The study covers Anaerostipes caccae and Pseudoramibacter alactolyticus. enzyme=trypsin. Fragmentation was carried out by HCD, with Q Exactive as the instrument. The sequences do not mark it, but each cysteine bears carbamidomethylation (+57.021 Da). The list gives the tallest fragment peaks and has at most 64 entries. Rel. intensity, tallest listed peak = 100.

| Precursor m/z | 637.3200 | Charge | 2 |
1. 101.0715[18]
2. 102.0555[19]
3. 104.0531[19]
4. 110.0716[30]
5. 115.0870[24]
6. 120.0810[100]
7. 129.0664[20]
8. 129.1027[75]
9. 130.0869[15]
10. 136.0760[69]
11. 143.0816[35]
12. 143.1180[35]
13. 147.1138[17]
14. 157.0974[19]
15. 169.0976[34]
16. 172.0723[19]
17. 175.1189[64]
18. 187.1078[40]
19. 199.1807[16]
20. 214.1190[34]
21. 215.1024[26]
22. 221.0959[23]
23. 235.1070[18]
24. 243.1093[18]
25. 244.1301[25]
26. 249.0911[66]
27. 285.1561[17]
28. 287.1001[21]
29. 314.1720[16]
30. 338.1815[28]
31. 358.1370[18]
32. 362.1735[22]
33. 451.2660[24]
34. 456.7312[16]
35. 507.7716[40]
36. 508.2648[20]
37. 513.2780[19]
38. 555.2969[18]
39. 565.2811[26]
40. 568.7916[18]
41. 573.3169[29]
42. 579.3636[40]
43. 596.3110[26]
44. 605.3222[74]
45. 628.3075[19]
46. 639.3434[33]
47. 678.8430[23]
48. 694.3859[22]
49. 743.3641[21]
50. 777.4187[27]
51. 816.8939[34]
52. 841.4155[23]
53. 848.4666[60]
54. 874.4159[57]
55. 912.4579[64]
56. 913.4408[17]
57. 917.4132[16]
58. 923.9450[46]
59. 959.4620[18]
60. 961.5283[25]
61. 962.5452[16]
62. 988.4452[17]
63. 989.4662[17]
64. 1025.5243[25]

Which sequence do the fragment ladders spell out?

In neutral form, the 2+ precursor at m/z 637.3200 has a mass of 1272.625 Da.

y-ion series, C-terminus onward, starting at 19.018 (water plus a proton):
y1 175.1189: +156.1011 = R
y2 338.1815: +163.0626 = Y
y3 451.2660: +113.0845 = L/I
y4 579.3636: +128.0976 = K
y5 694.3859: +115.0223 = D
y6 841.4155: +147.0296 = M(+15.99)
y7 912.4579: +71.0424 = A
From the last y ion up to MH+: 361.17 = an unresolved gap

Reading the b ions from the N-terminus, with a proton (1.007) as the start:
b2 249.0911: +248.0838 = maybe M(+15.99) + T; order not shown
b3 362.1735: +113.0824 = L/I

Sequence with mass gaps: [gap 248.0838]LAM[Oxidation]DKLYR. Leu and Ile weigh the same, so both are written L.

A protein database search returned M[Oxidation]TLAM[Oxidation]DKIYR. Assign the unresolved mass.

M[Oxidation]T accounts for the 248.0838 gap (calc. 248.083).
The whole peptide comes to 1272.621 Da, against 1272.625 measured.

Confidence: 0.99
Assigned peaks: 104.05 imm M; 136.08 imm Y; 175.12 y1; 221.10 a2; 249.09 b2; 338.18 y2; 362.17 b3; 451.27 y3; 456.73 y7^2+; 513.28 y8^2+; 579.36 y4; 628.31 prec-18^2+; 694.39 y5; 777.42 y6-64; 841.42 y6; 848.47 y7-64; 912.46 y7